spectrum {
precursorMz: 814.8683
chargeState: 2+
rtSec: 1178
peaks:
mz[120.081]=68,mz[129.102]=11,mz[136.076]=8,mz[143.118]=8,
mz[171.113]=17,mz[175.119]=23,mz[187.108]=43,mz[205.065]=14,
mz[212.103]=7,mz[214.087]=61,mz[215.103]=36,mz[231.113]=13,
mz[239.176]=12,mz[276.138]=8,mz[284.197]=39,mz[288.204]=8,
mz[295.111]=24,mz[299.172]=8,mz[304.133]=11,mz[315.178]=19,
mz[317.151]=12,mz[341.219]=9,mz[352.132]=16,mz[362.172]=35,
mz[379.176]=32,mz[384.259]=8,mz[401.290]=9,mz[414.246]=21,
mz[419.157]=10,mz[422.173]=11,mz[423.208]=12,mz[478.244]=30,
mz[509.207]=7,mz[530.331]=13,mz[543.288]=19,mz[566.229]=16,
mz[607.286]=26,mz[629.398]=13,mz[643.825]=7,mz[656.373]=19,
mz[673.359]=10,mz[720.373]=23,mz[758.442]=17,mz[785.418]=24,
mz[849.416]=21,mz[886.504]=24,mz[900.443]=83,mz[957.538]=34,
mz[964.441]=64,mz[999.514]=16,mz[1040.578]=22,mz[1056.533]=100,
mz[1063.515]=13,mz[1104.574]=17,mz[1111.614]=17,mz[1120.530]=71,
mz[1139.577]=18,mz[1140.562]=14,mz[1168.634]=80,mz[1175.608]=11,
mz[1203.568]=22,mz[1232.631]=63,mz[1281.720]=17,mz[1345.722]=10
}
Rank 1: DVFM[Oxidation]GVDELEVGM[Oxidation]R (secure, 99%)
Elemental formula: C68H109N17O25S2
Calculated monoisotopic mass: 1627.7222 Da
Error: -0.1 ppm
Backbone bonds with an ion: 11 of 13
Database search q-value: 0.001
Precursor neutral mass: 1627.722 Da
Residues whose order the peaks leave open: D1-V2, G12-M13
Peak assignments: 175.119 = y1; 379.176 = y3; 478.244 = y4; 607.286 = y5; 720.373 = y6; 849.416 = y7; 964.441 = y8; 1063.515 = y9; 1120.530 = y10; 215.103 = b2; 362.172 = b3; 509.207 = b4; 566.229 = b5; 315.178 = y3-CH4SO; 414.246 = y4-CH4SO; 543.288 = y5-CH4SO; 656.373 = y6-CH4SO; 785.418 = y7-CH4SO; 900.443 = y8-CH4SO; 999.514 = y9-CH4SO; 1056.533 = y10-CH4SO; 1203.568 = y11-CH4SO; 187.108 = a2; 304.133 = int M[Oxidation]GV; 352.132 = int FM[Oxidation]G; 419.157 = int M[Oxidation]GVD; 120.081 = F immonium

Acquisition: Conditions of this sample: organism: Anoplocephala perfoliata; material: excretory-secretory products (culture supernatant of adult worms); medium: supplemented DMEM; time: 5 h in vitro maintenance. Protein digestion was performed with trypsin. MS used: Q Exactive HF.